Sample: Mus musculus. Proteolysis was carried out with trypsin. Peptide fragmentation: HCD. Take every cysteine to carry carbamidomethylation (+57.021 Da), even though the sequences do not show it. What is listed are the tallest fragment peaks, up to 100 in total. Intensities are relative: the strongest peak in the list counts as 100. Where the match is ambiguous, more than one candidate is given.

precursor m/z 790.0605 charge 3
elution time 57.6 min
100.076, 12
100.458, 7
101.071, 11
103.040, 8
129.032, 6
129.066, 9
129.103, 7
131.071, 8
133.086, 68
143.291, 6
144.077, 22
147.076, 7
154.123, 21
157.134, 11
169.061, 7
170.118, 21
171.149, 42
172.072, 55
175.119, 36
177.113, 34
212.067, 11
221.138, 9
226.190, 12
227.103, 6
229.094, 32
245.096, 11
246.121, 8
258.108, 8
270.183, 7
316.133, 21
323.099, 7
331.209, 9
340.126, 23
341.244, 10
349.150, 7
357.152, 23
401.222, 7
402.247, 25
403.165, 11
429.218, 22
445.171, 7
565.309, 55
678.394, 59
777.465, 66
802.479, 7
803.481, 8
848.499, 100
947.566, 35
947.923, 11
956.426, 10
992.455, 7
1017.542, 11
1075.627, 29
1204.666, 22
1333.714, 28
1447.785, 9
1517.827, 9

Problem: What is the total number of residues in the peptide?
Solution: Residue count: 21.

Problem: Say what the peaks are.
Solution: 175.119 y1 +R; 331.209 y3 +GV; 402.247 y4 +A; 565.309 y5 +Y; 678.394 y6 +I; 777.465 y7 +V; 848.499 y8 +A; 947.566 y9 +V; 1075.627 y10 +Q; 1204.666 y11 +E; 1333.714 y12 +E; 1517.827 y14 +AI; 172.072 b1 +[+43.0058]-Q; 229.094 b2 +G; 357.152 b3 +Q; 212.067 b2-NH3; 340.126 b3-NH3; 144.077 a1; 129.066 internal-AG; 245.096 internal-PM[+15.9949]; 258.108 internal-EQ; 270.183 internal-VAV; 316.133 internal-PM[+15.9949]A; 349.150 internal-GQY; 403.165 internal-SPM[+15.9949]A; 429.218 internal-PM[+15.9949]AI; 101.071 imm Q

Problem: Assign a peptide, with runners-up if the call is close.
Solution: [+43.0058]-QGQYSPM[+15.9949]AIEEQVAVIYAGVR
Confidence in the match: 90%
Close rivals: none